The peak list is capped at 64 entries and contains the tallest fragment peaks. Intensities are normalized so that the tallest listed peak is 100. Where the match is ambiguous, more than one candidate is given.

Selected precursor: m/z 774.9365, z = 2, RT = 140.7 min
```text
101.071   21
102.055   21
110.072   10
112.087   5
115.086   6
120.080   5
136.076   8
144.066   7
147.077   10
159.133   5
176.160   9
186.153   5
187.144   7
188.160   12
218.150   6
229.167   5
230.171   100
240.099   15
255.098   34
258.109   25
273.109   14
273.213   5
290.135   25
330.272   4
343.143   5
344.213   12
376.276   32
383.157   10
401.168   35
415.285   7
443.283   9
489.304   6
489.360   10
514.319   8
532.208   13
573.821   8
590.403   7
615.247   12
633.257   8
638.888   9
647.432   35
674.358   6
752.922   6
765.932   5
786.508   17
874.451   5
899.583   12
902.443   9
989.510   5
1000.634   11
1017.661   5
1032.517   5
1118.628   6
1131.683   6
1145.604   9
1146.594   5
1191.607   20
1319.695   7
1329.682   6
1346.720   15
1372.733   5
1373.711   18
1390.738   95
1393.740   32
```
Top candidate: (ac)-TEQMTLRGTLK(tmt) (confidence 99%)
Precursor mass error: +2.6 ppm; Share of listed intensity explained: 49%; Bonds covered: 8 of 10; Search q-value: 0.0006; From protein: Small ribosomal subunit protein RACK1 (Rack1, P68040); Position in protein: 2-12; Organism: Mus musculus; Precursor neutral mass: 1547.858 Da
Peaks accounted for:
| m/z | ion |
|---|---|
| 376.276 | y1 +K(tmt) |
| 489.360 | y2 +L |
| 647.432 | y4 +GT |
| 1017.661 | y7 +TLR |
| 638.888 | y9^2+ +QM |
| 144.066 | b1 +(ac)-T |
| 273.109 | b2 +E |
| 401.168 | b3 +Q |
| 532.208 | b4 +M |
| 633.257 | b5 +T |
| 902.443 | b7 +LR |
| 786.508 | y5-NH3 |
| 899.583 | y6-NH3 |
| 1000.634 | y7-NH3 |
| 1131.683 | y8-NH3 |
| 255.098 | b2-H2O |
| 383.157 | b3-H2O |
| 615.247 | b5-H2O |
| 874.451 | a7 |
| 765.932 | parent-H2O^2+ |
| 101.071 | imm(Q) |
| 102.055 | imm(E) |
| 112.087 | imm(R-NH3) |
| 230.171 | tag ion |

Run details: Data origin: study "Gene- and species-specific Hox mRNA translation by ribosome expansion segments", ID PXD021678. The sample material stems from Mus musculus. 4xS1m aptamer RNA affinity pulldown from cryomilled lysates, RNase A elution, reduction/alkylation, trypsin digestion, C18 desalting, TMT 6plex labelling; nano-UPLC C18 180 min gradient, Orbitrap Elite data-dependent top-15 HCD. Conditions of this sample: strain: C3H/10T1/2; material: cell lysate; extract: 4xS1m aptamer RNA pulldown, RNase A eluate. Cleavage enzyme: trypsin. Instrument: LTQ Orbitrap Elite, HCD.